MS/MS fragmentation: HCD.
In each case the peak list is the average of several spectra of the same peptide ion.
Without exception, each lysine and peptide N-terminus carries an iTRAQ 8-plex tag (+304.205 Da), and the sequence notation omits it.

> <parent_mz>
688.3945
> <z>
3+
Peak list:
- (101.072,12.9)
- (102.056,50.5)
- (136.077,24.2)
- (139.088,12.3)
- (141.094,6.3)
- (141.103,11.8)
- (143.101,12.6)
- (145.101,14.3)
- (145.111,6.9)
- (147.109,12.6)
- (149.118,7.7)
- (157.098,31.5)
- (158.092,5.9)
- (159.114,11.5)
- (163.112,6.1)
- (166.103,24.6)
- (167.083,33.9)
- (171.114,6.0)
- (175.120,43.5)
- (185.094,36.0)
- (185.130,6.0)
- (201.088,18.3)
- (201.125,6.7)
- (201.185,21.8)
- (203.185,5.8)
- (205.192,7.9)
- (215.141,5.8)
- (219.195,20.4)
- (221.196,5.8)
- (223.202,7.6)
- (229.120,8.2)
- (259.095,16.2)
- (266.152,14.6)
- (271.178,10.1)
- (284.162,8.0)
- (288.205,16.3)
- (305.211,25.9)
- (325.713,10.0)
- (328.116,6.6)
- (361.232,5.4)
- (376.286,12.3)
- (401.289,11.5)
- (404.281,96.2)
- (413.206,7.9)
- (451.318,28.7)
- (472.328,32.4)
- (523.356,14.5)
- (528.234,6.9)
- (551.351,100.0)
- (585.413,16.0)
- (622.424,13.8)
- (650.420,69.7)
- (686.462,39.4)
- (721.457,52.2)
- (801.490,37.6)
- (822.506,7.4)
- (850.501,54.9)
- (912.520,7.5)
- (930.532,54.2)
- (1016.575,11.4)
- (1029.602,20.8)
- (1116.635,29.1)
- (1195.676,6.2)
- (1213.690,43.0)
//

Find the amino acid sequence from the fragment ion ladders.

With a charge of 3+, the precursor at m/z 688.3945 amounts to 2062.162 Da as a neutral molecule.

y ladder from the C-terminus, baseline water + proton = 19.018:
y1 175.120: +156.102 = R
y2 288.205: +113.085 = L/I
y3 401.289: +113.084 = L/I
y4 472.328: +71.039 = A
y5 585.413: +113.085 = L/I
y6 686.462: +101.049 = T
y7 801.490: +115.028 = D
y8 930.532: +129.042 = E
y9 1029.602: +99.070 = V
y10 1116.635: +87.033 = S
y11 1213.690: +97.055 = P
From the last y ion to the whole peptide (MH+): 849.48 = a gap (residues unknown)

b series, N-terminal end first, starting from the mass of a proton (1.007):
b1 404.281: +403.274 = V with the terminal +304.21
b2 551.351: +147.070 = F
b3 650.420: +99.069 = V
b4 721.457: +71.037 = A
b5 850.501: +129.044 = E

VFVAEPSVEDTIAILR matches; calculated mass 2062.162 Da. Note that the steps do not separate L from I.

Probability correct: 99%
Ions assigned:
mz,ion
102.056,Imm-E
157.098,int. PS-CO
158.092,y_1-NH3
167.083,int. PS-H2O
171.114,int. VA
175.120,y_1
185.094,int. PS
185.130,int. IA
201.088,int. AE
201.125,int. VE-CO
215.141,int. TI
229.120,int. VE
266.152,int. PSV-H2O
271.178,y_2-NH3
284.162,int. PSV
288.205,y_2
305.211,cleaved tag
376.286,a_1
401.289,y_3
404.281,b_1
413.206,int. EPSV
472.328,y_4
523.356,a_2
528.234,int. PSVED
551.351,b_2
585.413,y_5
622.424,a_3
650.420,b_3
686.462,y_6
721.457,b_4
801.490,y_7
822.506,a_5
850.501,b_5
912.520,y_8-H2O
930.532,y_8
1016.575,b_7-H2O
1029.602,y_9
1116.635,y_10
1195.676,y_11-H2O
1213.690,y_11